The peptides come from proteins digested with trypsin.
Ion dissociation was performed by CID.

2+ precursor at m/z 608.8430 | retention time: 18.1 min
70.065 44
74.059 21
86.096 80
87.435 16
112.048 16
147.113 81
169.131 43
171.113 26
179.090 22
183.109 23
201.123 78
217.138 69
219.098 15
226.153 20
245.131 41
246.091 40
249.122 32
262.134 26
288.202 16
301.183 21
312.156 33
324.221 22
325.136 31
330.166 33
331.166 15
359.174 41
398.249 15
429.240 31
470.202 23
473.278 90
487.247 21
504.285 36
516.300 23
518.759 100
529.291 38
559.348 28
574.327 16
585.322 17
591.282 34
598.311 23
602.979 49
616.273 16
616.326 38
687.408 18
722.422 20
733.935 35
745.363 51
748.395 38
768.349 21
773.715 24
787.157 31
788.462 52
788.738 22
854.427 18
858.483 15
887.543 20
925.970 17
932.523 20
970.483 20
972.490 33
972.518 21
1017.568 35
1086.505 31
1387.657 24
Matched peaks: y2 = 288.202; y4 = 473.278; y5 = 574.327; y6 = 687.408; y7 = 788.462; y8 = 887.543; b2 = 201.123; b3 = 330.166; b4 = 429.240; y3-H2O = 398.249; b3-H2O = 312.156; imm T = 74.059; imm L/I = 86.096
Proposed peptides:
* ISEVTLTGQIR (confidence 90%)
Modifications: none; Calculated monoisotopic mass: 1215.6823 Da; Intensity explained: 24%; Backbone bonds with an ion: 7 of 10; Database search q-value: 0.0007